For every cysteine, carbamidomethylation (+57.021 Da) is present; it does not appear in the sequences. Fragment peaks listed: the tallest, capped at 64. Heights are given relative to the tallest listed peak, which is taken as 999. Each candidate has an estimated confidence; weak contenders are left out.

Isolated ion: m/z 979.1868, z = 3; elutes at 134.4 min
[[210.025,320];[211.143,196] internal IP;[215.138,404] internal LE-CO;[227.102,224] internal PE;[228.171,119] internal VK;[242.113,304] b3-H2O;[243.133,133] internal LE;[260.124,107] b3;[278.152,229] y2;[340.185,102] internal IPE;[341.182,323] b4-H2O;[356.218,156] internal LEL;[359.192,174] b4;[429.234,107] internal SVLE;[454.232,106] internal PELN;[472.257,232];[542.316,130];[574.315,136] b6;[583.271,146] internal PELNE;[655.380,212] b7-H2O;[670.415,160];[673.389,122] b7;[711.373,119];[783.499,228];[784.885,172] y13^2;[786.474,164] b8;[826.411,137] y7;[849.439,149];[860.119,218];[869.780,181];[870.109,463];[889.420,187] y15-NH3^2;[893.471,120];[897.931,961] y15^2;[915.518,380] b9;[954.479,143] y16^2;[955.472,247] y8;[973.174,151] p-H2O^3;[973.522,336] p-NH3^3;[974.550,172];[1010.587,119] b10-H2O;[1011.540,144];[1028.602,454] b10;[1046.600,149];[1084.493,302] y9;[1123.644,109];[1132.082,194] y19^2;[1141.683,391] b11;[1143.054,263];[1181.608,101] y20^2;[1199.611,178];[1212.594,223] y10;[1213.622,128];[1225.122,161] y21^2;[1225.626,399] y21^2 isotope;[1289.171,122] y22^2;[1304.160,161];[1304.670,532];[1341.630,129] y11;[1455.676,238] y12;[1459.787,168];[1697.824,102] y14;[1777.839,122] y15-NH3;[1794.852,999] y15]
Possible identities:
* ASTVKSVLELIPELNEKEEAYNSLMK (confident, 99%)
Modified residues: none; Elemental formula: C129H215N31O44S; Mass error: +4.3 ppm; Share of listed intensity explained: 70%; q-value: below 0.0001; Protein match: Leucine-rich PPR motif-containing protein, mitochondrial (LRPPRC, P42704); Species: Homo sapiens; Observed mass: 2934.539 Da; Order taken from the database: A1-T3, A20-L24, M25-K26

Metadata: Organisms in this study: Homo sapiens and Mus musculus. Enzyme: trypsin. Acquisition was done on Q Exactive.